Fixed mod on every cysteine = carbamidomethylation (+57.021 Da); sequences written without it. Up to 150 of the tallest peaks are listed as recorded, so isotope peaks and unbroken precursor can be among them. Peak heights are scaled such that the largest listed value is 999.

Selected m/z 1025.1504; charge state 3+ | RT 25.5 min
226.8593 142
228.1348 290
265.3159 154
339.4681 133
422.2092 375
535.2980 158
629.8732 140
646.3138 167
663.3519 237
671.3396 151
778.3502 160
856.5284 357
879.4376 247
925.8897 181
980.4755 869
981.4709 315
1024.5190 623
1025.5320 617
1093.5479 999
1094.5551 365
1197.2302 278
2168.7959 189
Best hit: INNQENNNNNNNKNNNIITTDQIGSMK
Probability: 90%
Calculated monoisotopic mass: 3072.4279 Da; Bond coverage: 7 of 26; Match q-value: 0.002; Neutral mass: 3072.429 Da; Stretches of unproven order: I1-N2, N3-I17, T20-D21, G24-K27
Peak identities: 422.2092: y4 | 535.2980: y5 | 663.3519: y6 | 879.4376: y8 | 980.4755: y9 | 1093.5479: y10 | 228.1348: b2 | 925.8897: b16-NH3^2 | 981.4709: y9 isotope | 1094.5551: y10 isotope

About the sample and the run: Sample details: organism: Plasmodium falciparum. Digest: trypsin. For these spectra the fragmentation method was HCD.